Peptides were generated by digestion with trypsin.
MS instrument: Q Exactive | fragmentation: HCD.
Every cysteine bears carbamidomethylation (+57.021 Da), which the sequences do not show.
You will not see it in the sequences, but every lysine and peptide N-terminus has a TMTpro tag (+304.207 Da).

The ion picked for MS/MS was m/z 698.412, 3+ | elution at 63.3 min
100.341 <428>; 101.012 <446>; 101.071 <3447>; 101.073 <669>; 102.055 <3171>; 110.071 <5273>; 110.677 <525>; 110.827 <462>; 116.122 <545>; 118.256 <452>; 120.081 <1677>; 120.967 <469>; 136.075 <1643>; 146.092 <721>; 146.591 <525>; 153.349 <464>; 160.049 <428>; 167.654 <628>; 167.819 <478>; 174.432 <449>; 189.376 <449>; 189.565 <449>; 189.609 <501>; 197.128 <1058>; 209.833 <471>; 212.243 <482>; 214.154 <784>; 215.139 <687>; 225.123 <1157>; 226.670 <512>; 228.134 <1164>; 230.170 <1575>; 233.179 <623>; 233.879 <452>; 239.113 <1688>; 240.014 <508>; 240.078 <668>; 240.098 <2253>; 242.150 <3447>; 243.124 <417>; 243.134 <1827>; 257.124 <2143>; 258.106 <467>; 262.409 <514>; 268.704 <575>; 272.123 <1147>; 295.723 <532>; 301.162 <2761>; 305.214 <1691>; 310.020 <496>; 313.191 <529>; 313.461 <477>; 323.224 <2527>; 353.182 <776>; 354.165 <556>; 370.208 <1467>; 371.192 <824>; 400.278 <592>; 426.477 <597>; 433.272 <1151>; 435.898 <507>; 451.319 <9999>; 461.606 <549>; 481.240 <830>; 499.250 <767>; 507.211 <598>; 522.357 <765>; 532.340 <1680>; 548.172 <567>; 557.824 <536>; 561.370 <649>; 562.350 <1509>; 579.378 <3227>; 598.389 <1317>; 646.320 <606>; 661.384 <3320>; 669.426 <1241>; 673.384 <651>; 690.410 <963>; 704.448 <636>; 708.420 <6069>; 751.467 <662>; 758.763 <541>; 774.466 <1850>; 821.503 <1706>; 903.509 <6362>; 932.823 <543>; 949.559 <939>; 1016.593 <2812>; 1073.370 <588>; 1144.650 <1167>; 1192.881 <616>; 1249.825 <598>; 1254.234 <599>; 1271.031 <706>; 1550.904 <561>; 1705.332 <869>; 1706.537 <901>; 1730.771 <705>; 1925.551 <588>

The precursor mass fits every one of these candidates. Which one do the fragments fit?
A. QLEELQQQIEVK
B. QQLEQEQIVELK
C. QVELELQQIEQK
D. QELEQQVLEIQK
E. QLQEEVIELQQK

C

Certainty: 90%
Ions assigned: y1 = 451.32; y2 = 579.38; y3 = 708.42; y4 = 821.50; y5 = 949.56; b1 = 433.27; b2 = 532.34; b3 = 661.38; b4 = 774.47; b5 = 903.51; b6 = 1016.59; b7 = 1144.65; y2-H2O = 561.37; y2-NH3 = 562.35; y3-H2O = 690.41; internal-ELQ-H2O = 353.18; internal-LQQ = 370.21; internal-ELQ = 371.19; internal-ELQQ = 499.25; imm(Q) = 101.07; imm(E) = 102.06; intact tag = 305.21